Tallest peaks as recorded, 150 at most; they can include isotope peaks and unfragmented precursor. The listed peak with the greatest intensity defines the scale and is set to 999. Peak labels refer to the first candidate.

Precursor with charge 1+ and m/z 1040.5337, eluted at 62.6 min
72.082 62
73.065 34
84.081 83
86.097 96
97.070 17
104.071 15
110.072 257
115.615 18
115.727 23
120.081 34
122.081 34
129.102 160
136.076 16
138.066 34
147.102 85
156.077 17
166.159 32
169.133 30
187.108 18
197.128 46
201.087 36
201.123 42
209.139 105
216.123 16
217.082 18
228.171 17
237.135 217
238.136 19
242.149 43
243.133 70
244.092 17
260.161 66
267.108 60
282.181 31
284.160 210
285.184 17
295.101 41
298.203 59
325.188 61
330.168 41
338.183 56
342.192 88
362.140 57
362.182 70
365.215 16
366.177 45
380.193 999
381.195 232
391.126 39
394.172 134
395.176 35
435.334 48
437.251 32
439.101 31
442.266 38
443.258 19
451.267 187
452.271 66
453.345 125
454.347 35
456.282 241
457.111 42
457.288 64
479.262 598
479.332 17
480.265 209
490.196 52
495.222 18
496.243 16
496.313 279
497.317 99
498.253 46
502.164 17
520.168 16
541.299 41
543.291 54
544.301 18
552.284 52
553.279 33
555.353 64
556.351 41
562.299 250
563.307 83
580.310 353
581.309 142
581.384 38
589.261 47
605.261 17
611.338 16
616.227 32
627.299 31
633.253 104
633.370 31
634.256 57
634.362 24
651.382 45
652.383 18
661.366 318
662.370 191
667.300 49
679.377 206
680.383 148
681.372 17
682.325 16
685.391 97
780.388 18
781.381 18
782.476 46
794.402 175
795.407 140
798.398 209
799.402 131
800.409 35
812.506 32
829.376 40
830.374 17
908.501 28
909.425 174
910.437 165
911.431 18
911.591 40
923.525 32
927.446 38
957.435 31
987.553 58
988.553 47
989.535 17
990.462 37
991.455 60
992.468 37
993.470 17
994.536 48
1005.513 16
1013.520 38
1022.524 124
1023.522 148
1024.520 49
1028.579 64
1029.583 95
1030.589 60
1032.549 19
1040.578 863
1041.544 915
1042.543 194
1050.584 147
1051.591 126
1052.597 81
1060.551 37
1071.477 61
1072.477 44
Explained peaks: 72.082 = immonium V | 86.097 = immonium L/I | 110.072 = immonium H | 201.123 = int(VT) | 209.139 = int(HV-CO) | 237.135 = int(HV) | 238.136 = int(HV) iso1 | 243.133 = b2 | 267.108 = int(EH) | 338.183 = int(HVT) | 366.177 = int(EHV) | 380.193 = b3 | 381.195 = b3 iso1 | 437.251 = int(HVTV) | 451.267 = a4 | 452.271 = a4 iso1 | 479.262 = b4 | 480.265 = b4 iso1 | 562.299 = b5-H2O | 563.307 = b5-H2O iso1 | 580.310 = b5 | 581.309 = b5 iso1 | 651.382 = a6 | 652.383 = a6 iso1 | 661.366 = b6-H2O | 662.370 = b6-H2O iso1 | 679.377 = b6 | 680.383 = b6 iso1 | 780.388 = y7-H2O | 794.402 = b7 | 795.407 = b7 iso1 | 798.398 = y7 | 799.402 = y7 iso1 | 800.409 = y7 iso2 | 909.425 = b8 | 910.437 = b8 iso1 | 927.446 = y8 | 1022.524 = precursor-H2O | 1023.522 = precursor-H2O iso1 | 1024.520 = precursor-H2O iso2
Candidates: {"LEHVTVDDL": "90%"}
Modifications: none
Elemental formula: C45H73N11O17
Theoretical neutral mass: 1039.5186 Da
Precursor mass error: +7.5 ppm
From protein: Transcription and mRNA export factor ENY2 (ENY2, Q9NPA8)
Location: 59-67
Taxon: Homo sapiens
Neutral mass: 1039.526 Da

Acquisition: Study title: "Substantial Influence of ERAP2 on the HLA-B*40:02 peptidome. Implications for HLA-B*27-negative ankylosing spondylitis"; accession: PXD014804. Species: Homo sapiens. Conditions of this sample: strain: HMy2.C1R transfected with HLA-B*40:02; material: B lymphoblastoid cells; extract: HLA class I-bound peptides (W6/32 immunoaffinity, acid elution). Proteolytic digestion was not part of the sample preparation. Instrument = Q Exactive; fragmentation = HCD.